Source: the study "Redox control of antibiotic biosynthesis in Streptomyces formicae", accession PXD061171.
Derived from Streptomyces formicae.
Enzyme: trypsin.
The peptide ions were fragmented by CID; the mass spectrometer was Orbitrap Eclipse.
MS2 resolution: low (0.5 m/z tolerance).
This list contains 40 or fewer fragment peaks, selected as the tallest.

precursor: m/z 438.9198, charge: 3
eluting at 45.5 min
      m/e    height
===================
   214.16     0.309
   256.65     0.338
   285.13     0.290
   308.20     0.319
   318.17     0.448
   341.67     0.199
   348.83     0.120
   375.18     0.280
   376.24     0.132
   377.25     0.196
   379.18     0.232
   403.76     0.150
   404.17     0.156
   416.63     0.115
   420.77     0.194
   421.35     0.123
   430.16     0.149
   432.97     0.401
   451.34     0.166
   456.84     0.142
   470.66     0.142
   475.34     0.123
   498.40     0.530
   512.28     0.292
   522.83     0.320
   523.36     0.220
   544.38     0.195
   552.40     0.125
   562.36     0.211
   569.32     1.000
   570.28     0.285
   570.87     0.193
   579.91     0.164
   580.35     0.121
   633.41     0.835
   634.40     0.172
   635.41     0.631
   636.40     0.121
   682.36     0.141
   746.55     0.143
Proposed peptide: [TMTpro]-AVSALGHAER (confident, 99%)
Modifications: a TMTpro tag on the N-terminus; Calculated monoisotopic mass: 1313.7376 Da; Mass error: -0.1 ppm; Cleavages seen: 7 of 9; Source protein: Uncharacterized protein (KY5_3963c, A0A291QB99); Neutral mass: 1313.738 Da; Cleavage: one end was not made by the enzyme
Assigned peaks: y5 = 569.32, b4 = 633.41, precursor-18^3 = 432.97, y4^2 = 256.65, y4 = 512.28, y5^2 = 285.13, y5+i = 570.28, y3 = 375.18, b3 = 562.36, y6^2 = 341.67, y7^2 = 377.25, b3-18 = 544.38, y8^2 = 420.77, b9^2 = 570.87, b4+i = 634.40, b5 = 746.55, b7^2 or y9^2 = 470.66, y6 = 682.36, b2 = 475.34